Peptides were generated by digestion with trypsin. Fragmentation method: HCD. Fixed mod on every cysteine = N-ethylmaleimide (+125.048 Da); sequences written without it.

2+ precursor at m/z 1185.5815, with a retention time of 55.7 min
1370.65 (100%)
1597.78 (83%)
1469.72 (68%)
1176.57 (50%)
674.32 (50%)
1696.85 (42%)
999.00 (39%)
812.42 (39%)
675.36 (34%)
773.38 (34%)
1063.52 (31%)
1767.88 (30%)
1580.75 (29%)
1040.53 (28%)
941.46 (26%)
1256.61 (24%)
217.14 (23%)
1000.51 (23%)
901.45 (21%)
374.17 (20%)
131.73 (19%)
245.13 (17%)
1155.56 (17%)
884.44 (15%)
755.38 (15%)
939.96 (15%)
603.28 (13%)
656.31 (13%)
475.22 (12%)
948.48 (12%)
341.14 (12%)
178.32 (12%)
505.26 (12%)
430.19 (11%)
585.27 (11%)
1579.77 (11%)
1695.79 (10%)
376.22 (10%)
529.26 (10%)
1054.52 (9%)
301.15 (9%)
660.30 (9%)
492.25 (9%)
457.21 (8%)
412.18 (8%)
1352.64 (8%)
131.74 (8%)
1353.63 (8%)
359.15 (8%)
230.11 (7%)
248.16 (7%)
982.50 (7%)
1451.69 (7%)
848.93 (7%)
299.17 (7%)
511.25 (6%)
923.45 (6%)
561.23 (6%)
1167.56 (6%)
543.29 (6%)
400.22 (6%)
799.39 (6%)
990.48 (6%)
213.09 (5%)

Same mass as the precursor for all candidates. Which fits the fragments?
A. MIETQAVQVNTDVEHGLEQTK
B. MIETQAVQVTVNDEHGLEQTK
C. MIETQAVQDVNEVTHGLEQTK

Answer: A (MIETQAVQVNTDVEHGLEQTK).

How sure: confident, 99%
Annotation:
a2: 217.14
int TQ: 230.11
b2: 245.13
y2: 248.16
int QAV: 299.17
int TQA: 301.15
int ETQ-H2O: 341.14
int ETQ: 359.15
b3: 374.17
y3: 376.22
int TQAV: 400.22
int ETQA: 430.19
b4-H2O: 457.21
b4: 475.22
y4: 505.26
b5-H2O: 585.27
b5: 603.28
b6-H2O: 656.31
b6: 674.32
y6: 675.36
b7-H2O: 755.38
b7: 773.38
y14^2: 799.39
y7: 812.42
y15^2: 848.93
y16^2: 884.44
b8: 901.45
y8-H2O: 923.45
y17-NH3^2: 939.96
y8: 941.46
y17^2: 948.48
b9-H2O: 982.50
y18-NH3^2: 990.48
y18^2: 999.00
b9: 1000.51
y9: 1040.53
y19-H2O^2: 1054.52
y19^2: 1063.52
y10: 1155.56
parent-H2O^2: 1176.57
y11: 1256.61
y12-H2O: 1352.64
y12-NH3: 1353.63
y12: 1370.65
y13: 1469.72
y14-H2O: 1579.77
y14-NH3: 1580.75
y14: 1597.78
b15: 1695.79
y15: 1696.85
y16: 1767.88